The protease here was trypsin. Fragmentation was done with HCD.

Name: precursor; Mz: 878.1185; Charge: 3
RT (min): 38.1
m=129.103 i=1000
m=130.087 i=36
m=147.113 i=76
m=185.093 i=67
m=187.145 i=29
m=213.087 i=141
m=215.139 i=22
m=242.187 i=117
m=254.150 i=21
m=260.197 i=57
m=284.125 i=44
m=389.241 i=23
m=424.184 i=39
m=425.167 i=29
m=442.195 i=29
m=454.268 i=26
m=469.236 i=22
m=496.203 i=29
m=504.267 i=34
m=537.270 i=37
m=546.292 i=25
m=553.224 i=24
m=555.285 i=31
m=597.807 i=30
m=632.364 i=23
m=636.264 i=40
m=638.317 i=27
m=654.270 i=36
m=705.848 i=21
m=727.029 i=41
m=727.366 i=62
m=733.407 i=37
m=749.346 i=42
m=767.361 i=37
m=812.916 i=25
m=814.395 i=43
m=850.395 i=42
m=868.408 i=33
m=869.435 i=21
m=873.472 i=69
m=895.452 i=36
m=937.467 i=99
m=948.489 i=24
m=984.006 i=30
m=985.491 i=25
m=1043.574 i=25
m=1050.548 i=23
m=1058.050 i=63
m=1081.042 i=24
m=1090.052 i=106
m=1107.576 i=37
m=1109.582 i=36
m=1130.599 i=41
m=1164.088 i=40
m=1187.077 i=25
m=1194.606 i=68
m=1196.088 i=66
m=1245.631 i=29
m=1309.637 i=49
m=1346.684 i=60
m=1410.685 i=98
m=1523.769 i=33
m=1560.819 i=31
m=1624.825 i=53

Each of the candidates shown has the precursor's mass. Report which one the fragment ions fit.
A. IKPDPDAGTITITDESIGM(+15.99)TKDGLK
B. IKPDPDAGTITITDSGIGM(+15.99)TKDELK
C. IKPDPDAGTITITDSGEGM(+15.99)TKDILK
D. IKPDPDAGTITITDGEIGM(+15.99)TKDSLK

Candidate B. Series b and y, matched ions: 21 for A, 27 for B, 24 for C and 21 for D.

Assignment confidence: 99%
Labelled peaks: 129.103 is y1-H2O, 130.087 is y1-NH3, 147.113 is y1, 242.187 is b2, 260.197 is y2, 284.125 is int(PDA), 389.241 is y3, 425.167 is int(PDPD), 442.195 is int(PDAGT), 454.268 is b4, 469.236 is y8^2, 496.203 is int(PDPDA), 504.267 is y4, 546.292 is b11-H2O^2, 553.224 is int(PDPDAG), 597.807 is y11^2, 632.364 is y5, 705.848 is y13^2, 733.407 is y6, 812.916 is y15^2, 873.472 is y8-CH4SO, 895.452 is b9, 937.467 is y8, 948.489 is y18^2, 984.006 is y19^2, 1043.574 is y10-CH4SO, 1050.548 is y9, 1058.050 is y21-CH4SO^2, 1081.042 is y21-H2O^2, 1090.052 is y21^2, 1107.576 is y10, 1109.582 is b11, 1164.088 is y23-CH4SO^2, 1187.077 is b23^2, 1194.606 is y11, 1196.088 is y23^2, 1245.631 is y12-CH4SO, 1309.637 is y12, 1346.684 is y13-CH4SO, 1410.685 is y13, 1523.769 is y14, 1560.819 is y15-CH4SO, 1624.825 is y15